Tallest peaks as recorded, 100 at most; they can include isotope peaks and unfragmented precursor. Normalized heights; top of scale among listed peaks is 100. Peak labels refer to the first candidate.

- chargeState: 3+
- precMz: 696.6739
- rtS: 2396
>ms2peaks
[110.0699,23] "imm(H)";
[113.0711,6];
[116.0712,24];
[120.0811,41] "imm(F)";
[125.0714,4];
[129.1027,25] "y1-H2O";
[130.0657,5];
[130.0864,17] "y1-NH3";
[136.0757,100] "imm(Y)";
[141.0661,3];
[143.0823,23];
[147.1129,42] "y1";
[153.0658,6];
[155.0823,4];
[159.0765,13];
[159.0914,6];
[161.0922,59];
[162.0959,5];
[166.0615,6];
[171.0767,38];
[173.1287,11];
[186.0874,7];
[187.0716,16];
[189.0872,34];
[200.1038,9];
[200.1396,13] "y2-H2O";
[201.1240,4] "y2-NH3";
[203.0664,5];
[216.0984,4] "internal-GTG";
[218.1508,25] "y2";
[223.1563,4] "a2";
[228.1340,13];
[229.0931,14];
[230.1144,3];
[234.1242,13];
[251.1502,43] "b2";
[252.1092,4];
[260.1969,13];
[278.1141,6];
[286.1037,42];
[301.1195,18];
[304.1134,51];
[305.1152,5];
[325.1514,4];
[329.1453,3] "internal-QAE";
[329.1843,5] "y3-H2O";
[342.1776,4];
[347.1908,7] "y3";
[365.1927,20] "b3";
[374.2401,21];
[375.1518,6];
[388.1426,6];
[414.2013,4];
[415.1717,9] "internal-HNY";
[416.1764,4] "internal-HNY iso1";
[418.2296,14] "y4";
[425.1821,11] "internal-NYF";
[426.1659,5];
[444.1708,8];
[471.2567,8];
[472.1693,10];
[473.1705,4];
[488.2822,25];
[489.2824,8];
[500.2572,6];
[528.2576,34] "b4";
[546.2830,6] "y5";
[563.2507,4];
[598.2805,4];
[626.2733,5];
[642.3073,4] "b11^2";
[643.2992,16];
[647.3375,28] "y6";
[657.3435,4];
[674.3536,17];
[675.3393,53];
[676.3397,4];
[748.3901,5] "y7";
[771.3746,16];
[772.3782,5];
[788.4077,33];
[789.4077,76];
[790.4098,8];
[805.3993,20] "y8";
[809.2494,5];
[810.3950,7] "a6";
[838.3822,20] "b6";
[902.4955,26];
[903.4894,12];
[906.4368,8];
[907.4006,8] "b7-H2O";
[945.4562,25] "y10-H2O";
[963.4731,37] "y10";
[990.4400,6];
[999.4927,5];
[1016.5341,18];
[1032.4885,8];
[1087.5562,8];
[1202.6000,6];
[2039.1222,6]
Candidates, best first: {"LHNYFYSTVGTGTTQAEAK": 0.99}
Precursor mass error: +1.9 ppm
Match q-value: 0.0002
Neutral mass: 2087.000 Da
Order taken from the database: L1-H2, F5-Y6, S7-V9, G10-T11
Likely interfering peptide: TSDANINWNNLK, charge 2, m/z 695.34; its peaks: 189.0872 [b2], 260.1969 [y2], 304.1134 [b3], 374.2401 [y3], 375.1518 [b4], 488.2822 [y4], 788.4077 [y6]

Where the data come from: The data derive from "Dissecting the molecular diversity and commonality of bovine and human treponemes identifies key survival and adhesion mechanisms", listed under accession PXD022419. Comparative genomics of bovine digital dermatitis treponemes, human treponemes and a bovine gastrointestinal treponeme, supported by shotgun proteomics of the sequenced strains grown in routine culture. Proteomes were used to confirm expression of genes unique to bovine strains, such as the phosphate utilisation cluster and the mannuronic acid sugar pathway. Sample details: organism: Treponema pedis; material: cell pellet. Protease for the digest: trypsin. Acquired on Q Exactive.